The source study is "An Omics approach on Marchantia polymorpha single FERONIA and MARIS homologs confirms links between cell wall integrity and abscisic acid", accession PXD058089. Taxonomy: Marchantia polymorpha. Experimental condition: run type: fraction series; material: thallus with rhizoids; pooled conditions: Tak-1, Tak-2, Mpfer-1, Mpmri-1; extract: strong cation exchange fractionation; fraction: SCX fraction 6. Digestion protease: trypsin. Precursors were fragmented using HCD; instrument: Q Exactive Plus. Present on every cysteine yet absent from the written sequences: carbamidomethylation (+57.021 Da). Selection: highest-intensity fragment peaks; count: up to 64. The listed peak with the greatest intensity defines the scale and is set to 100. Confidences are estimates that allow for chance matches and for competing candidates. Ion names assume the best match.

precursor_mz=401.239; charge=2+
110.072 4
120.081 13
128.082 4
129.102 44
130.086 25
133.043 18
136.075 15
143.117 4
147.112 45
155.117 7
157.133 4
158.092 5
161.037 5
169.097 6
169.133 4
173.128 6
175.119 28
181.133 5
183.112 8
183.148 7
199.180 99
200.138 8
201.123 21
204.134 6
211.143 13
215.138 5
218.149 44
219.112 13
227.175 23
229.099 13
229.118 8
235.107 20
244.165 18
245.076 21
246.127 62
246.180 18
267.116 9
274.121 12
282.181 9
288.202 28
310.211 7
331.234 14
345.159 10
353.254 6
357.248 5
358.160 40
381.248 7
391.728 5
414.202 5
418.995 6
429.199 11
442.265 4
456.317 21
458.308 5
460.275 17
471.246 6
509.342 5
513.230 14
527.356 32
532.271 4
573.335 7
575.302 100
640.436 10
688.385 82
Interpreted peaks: 575.302 [y5]; 199.180 [a2]; 688.385 [y6]; 147.112 [y1]; 218.149 [y2]; 129.102 [y1-H2O]; 358.160 [int(LDE)]; 130.086 [y1-NH3]; 227.175 [b2]; 245.076 [int(DE)]; 201.123 [y2-NH3]; 460.275 [y4]; 331.234 [y3]; 429.199 [int(DEIA)]; 200.138 [y2-H2O]; 229.118 [int(LD)]; 471.246 [b4]; 442.265 [y4-H2O]
Candidate peptides: {"LLDEIAK": 0.50, "ILDELAK": 0.50}
Measured neutral mass: 800.463 Da